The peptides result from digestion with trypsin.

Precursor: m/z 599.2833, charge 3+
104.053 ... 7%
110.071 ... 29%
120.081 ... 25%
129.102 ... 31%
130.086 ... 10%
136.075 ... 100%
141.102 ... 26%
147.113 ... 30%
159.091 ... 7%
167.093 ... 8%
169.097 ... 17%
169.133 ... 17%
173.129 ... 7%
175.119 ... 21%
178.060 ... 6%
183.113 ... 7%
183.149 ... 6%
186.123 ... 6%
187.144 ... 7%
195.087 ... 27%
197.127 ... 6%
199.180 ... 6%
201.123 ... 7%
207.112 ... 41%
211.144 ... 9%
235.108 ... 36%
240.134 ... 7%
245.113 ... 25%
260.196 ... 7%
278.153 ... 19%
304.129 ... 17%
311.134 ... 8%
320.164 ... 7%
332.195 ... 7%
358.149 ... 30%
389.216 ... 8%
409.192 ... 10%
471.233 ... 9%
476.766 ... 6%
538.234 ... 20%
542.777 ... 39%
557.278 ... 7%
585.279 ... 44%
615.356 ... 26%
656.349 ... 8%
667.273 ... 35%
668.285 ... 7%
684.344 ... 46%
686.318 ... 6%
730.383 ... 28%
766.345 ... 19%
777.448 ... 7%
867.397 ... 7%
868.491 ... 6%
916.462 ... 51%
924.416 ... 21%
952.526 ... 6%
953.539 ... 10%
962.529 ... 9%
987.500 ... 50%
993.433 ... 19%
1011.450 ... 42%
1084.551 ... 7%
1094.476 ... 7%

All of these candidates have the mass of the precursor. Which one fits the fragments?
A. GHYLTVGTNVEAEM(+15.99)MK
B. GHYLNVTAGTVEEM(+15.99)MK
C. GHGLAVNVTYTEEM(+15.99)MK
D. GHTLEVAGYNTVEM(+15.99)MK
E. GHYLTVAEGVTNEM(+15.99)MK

GHYLNVTAGTVEEM(+15.99)MK, listed as B. b and y ion matches: 6 for A, 10 for B, 5 for C, 4 for D and 7 for E.

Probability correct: 95%
Annotation:
| m/z | ion |
|---|---|
| 147.113 | y1 |
| 278.153 | y2 |
| 1011.450 | y9 |
| 195.087 | b2 |
| 358.149 | b3 |
| 471.233 | b4 |
| 585.279 | b5 |
| 684.344 | b6 |
| 557.278 | b11^2 |
| 686.318 | b13^2 |
| 129.102 | y1-H2O |
| 130.086 | y1-NH3 |
| 993.433 | y9-H2O |
| 1094.476 | y10-H2O |
| 167.093 | a2 |
| 656.349 | a6 |
| 104.053 | imm(M) |
| 110.071 | imm(H) |
| 136.075 | imm(Y) |